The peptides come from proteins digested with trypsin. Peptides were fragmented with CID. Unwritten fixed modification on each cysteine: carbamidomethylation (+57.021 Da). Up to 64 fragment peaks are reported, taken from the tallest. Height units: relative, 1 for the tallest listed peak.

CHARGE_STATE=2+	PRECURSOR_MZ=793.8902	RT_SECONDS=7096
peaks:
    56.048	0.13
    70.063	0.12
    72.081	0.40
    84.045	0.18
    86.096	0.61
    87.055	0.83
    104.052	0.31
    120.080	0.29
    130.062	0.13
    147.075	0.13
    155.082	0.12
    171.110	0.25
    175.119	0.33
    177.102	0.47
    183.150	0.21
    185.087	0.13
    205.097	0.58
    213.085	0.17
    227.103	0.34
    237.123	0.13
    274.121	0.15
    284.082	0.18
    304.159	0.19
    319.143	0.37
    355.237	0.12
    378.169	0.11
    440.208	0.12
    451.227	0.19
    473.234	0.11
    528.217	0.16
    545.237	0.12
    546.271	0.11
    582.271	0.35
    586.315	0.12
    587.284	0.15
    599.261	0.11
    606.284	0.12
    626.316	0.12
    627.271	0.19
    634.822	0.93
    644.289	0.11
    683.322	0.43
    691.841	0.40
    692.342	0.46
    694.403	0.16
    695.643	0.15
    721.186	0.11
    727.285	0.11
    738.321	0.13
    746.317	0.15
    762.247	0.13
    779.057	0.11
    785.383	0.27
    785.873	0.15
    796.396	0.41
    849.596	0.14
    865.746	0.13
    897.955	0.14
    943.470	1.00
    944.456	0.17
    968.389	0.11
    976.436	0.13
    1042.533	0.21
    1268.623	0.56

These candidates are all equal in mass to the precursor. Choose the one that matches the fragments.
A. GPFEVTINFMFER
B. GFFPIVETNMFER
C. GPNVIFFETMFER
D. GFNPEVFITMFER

GFNPEVFITMFER, option D. The b and y ion matches total 5 for A, 6 for B, 6 for C and 14 for D.

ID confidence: confident
Assignments: 70.063 (immonium P) | 72.081 (immonium V) | 84.045 (immonium E-H2O) | 86.096 (immonium L/I) | 87.055 (immonium N) | 104.052 (immonium M) | 120.080 (immonium F) | 175.119 (y1+) | 177.102 (a2+) | 205.097 (b2+) | 227.103 (internal-PE) | 304.159 (y2+) | 319.143 (b3+) | 451.227 (y3+) | 528.217 (b5-NH3+) | 545.237 (b5+) | 582.271 (y4+) | 626.316 (y10-NH3++) | 627.271 (b6-NH3+) | 634.822 (y10++) | 683.322 (y5+) | 691.841 (y11++) | 692.342 (y11++ isotope) | 785.383 (precursor-NH3++) | 796.396 (y6+) | 943.470 (y7+) | 1042.533 (y8+) | 1268.623 (y10+)